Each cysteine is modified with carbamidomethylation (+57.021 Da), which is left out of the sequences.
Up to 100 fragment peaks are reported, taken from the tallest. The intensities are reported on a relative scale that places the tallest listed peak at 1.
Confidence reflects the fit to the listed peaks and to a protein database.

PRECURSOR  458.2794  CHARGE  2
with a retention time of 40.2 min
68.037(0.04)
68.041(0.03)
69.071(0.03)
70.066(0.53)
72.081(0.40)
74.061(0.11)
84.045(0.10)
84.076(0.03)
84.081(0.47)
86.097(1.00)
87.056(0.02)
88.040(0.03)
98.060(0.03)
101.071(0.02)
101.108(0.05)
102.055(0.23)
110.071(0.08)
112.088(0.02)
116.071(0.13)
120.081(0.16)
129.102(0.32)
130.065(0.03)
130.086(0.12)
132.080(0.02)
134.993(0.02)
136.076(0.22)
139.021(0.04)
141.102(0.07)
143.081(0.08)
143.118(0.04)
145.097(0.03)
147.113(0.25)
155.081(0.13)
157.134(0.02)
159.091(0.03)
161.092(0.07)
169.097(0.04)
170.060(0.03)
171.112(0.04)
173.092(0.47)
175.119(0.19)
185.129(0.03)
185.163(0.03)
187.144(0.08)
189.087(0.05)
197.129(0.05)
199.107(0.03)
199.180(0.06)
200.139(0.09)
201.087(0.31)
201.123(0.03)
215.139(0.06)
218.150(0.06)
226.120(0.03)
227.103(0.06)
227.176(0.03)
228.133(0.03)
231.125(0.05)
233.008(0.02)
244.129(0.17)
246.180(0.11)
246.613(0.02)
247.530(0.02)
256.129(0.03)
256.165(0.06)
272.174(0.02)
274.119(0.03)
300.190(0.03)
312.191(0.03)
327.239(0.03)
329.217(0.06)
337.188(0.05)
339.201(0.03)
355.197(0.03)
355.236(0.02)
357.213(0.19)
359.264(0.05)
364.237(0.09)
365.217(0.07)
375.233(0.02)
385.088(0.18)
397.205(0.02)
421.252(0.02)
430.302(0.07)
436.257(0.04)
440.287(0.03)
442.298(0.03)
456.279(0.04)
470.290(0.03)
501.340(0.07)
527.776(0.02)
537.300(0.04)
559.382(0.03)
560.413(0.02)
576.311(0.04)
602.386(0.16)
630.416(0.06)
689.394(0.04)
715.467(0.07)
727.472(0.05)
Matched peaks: 147.113 y1 +K | 246.180 y2 +V | 359.264 y3 +L | 430.302 y4 +A | 501.340 y5 +A | 602.386 y6 +T | 715.467 y7 +I | 201.087 b2 +AE | 129.102 y1-H2O | 130.086 y1-NH3 | 397.205 b4-H2O | 173.092 a2 | 226.120 internal TAA-H2O | 244.129 internal TAA | 256.165 internal AAL | 355.236 internal AALV | 357.213 internal ITAA | 72.081 immonium V | 74.061 immonium T | 84.045 immonium E-H2O | 84.081 immonium K-NH3 | 86.097 immonium L/I | 101.108 immonium K | 102.055 immonium E
Proposed peptide: AEITAALVK [99%]
Formula: C41H74N10O13
Monoisotopic mass: 914.5437 Da
Error: +0.6 ppm
Matched intensity: 53%
Backbone bonds with an ion: 7 of 8
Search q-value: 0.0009
Order taken from the database: A1-E2

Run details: The digesting enzyme was trypsin. Fragmentation was carried out by HCD, with Q Exactive as the instrument.